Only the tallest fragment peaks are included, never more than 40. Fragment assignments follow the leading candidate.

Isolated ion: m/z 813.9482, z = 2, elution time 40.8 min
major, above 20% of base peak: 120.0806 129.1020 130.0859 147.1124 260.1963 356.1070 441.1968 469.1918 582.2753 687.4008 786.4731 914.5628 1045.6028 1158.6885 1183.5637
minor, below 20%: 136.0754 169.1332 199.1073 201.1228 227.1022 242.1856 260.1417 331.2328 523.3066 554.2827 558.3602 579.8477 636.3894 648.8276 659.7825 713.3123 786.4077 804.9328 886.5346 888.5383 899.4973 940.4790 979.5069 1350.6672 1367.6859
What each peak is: 129.1020: y1-H2O; 130.0859: y1-NH3; 147.1124: y1; 242.1856: y2-H2O; 260.1417: int(MK); 260.1963: y2; 331.2328: y3; 356.1070: b3; 441.1968: a4; 469.1918: b4; 523.3066: y9++; 554.2827: a5; 558.3602: y5; 579.8477: y10++; 582.2753: b5; 636.3894: y11++; 648.8276: b11++; 687.4008: y6; 713.3123: b6; 786.4731: y7; 804.9328: parent-H2O++; 914.5628: y8; 940.4790: b8; 1045.6028: y9; 1158.6885: y10; 1183.5637: b10; 1350.6672: b12-NH3; 1367.6859: b12
Peptide candidates: {"[Gln->pyro-Glu]-QEDLIMKVENLALK": "strong, 90%"}
PTMs: cyclisation to pyroglutamate on the N-terminus; Calculated monoisotopic mass: 1625.8698 Da; Precursor mass error: +7.4 ppm; Matched intensity: 87%; Bonds covered: 11 of 13; Protein: Transcription initiation factor TFIID subunit 7 (TAF7, Q15545); Taxon: Homo sapiens; Stretches of unproven order: Q1-D3

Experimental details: Sample organism: Homo sapiens. Sample conditions: strain: HEK293T; material: cells. Cleavage enzyme: trypsin. Precursors were fragmented using HCD.